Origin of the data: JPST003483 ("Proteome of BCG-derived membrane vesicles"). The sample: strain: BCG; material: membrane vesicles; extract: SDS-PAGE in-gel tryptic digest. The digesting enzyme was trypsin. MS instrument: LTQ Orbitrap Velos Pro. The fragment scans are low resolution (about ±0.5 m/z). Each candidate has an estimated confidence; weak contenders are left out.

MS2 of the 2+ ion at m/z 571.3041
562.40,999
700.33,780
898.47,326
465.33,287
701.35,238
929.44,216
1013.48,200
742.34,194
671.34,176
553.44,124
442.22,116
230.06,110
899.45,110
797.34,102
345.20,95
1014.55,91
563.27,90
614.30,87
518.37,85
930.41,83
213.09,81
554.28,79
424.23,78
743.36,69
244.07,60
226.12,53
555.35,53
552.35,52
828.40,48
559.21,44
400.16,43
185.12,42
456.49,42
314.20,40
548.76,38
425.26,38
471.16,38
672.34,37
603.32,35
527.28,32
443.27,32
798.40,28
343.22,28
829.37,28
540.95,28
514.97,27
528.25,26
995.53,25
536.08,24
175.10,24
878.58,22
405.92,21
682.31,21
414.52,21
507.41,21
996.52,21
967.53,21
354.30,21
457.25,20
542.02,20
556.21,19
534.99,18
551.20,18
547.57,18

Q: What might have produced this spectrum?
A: KDGVAGPGDAVR
P(correct): 99%

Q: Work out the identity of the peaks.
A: 175.10 y1; 226.12 b2-18; 244.07 b2; 345.20 y3; 400.16 b4; 442.22 y4-18; 471.16 b5; 507.41 y11^2+; 528.25 b6; 562.40 prec-18^2+; 614.30 y6; 671.34 y7; 672.34 y7 isotope; 682.31 b8; 742.34 y8; 743.36 y8 isotope; 797.34 b9; 798.40 b9 isotope; 898.47 y10; 899.45 y10 isotope; 967.53 b11; 995.53 y11-18; 1013.48 y11; 1014.55 y11 isotope

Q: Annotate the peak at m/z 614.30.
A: At m/z 614.30 the ion is y6, which denotes the last 6 residues (PGDAVR), charge 1+.

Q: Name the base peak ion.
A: The ion prec-18^2+ accounts for m/z 562.40: the whole peptide after loss of water.

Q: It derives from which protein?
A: U0002a (Q50448), residues 95 to 106; it is shared, with other genes numbering 2.

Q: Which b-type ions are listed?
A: b2, b4, b5, b6, b8, b9 and b11.